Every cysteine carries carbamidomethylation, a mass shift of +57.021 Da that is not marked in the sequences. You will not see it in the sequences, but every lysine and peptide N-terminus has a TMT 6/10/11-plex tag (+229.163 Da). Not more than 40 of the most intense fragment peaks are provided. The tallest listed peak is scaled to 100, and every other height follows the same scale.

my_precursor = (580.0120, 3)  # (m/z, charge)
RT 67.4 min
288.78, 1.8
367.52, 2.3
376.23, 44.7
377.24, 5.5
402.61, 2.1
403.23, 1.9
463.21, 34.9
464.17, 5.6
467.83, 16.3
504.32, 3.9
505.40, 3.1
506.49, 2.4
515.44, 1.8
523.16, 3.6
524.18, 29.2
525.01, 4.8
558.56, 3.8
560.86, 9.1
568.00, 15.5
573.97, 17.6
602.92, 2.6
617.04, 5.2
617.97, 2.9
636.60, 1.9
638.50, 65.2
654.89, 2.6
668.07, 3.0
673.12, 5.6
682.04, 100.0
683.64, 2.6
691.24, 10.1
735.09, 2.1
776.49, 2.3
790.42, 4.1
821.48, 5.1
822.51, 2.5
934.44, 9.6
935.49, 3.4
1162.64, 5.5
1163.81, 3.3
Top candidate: YWELLIDLSK
Estimated probability: 0.99
Runners-up: none
Modifications: only the fixed ones; Elemental formula: C78[13C]8H134N14[15N]2O21; Precursor error: +1.3 ppm; Intensity explained: 80%; Residues whose order the peaks leave open: Y1-L4
Interpreted peaks: y1 at 376.23, y2 at 463.21, y4 at 691.24, y5^2 at 402.61, b4 at 821.48, b5 at 934.44, b5^2 at 467.83, b6^2 at 524.18, b7 at 1162.64, b8^2 at 638.50, b9^2 at 682.04, precursor-H2O^3 at 573.97, y1 13C at 377.24, y2 13C at 464.17, b4 13C at 822.51, b5 13C at 935.49, b7 13C at 1163.81

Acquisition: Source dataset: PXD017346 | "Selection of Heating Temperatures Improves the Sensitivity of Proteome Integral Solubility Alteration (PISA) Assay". The sample material stems from Homo sapiens. Experimental condition: material: cell line lysate. The digestion used trypsin. Which instrument and fragmentation? Orbitrap Fusion and CID. MS2 resolution: low (0.5 m/z tolerance).